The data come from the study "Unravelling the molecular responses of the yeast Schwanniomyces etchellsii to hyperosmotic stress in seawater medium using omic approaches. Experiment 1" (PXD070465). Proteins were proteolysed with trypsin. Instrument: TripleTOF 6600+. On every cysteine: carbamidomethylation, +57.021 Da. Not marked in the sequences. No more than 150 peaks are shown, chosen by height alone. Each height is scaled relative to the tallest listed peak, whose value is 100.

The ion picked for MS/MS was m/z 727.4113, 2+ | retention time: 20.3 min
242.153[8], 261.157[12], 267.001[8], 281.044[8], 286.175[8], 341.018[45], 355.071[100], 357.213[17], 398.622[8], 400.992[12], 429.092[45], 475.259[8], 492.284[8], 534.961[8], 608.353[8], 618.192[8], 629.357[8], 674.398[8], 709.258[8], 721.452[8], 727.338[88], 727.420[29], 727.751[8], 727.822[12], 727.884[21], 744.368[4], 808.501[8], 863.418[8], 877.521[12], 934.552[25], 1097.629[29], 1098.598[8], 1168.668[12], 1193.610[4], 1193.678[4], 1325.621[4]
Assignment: ATIAYGGVLPHINK (probable, 90%)
Mods: none; Chemical formula: C67H108N18O18; Monoisotopic mass: 1452.8089 Da; Error: -0.6 ppm; Intensity explained: 26%; Backbone bonds with an ion: 7 of 13; Measured neutral mass: 1452.808 Da; Stretches of unproven order: A1-I3, G7-V8, P10-I12, N13-K14
Marked peaks: 261.157 [y2]; 608.353 [y5]; 721.452 [y6]; 877.521 [y8]; 934.552 [y9]; 1097.629 [y10]; 1168.668 [y11]; 286.175 [b3]; 357.213 [b4]; 1193.678 [b12]; 727.420 [prec²⁺]